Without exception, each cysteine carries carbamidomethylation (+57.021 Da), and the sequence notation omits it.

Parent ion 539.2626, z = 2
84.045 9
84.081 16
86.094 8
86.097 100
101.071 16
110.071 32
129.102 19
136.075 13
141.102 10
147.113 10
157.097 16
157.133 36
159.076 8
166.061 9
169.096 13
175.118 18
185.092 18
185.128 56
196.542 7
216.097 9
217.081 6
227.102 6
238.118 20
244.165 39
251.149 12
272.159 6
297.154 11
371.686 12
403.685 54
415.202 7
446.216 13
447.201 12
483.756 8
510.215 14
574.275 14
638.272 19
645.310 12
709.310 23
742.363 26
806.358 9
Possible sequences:
* LASPAQMGM[Oxidation]R, 50%
* LASPAQM[Oxidation]GMR, 45%
The peaks do not settle the modification site.
Marked peaks for the first candidate: 175.118: y1+ | 510.215: y4+ | 638.272: y5+ | 709.310: y6+ | 806.358: y7+ | 403.685: y7++ | 447.201: y8++ | 185.128: b2+ | 272.159: b3+ | 446.216: y4-CH4SO+ | 574.275: y5-CH4SO+ | 645.310: y6-CH4SO+ | 742.363: y7-CH4SO+ | 371.686: y7-CH4SO++ | 415.202: y8-CH4SO++ | 157.133: a2+ | 244.165: a3+ | 141.102: int. PA-CO | 157.097: int. SP-CO | 159.076: int. AS | 169.096: int. PA | 185.092: int. SP | 297.154: int. PAQ | 84.045: immonium Q-NH3 | 86.097: immonium L/I | 101.071: immonium Q

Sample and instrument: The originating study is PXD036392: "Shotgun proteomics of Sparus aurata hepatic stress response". The specimen is from Sparus aurata. Conditions of this sample: material: liver; trial: hypoxia; time: 48 h. Digest: trypsin. Acquisition instrument: Q Exactive.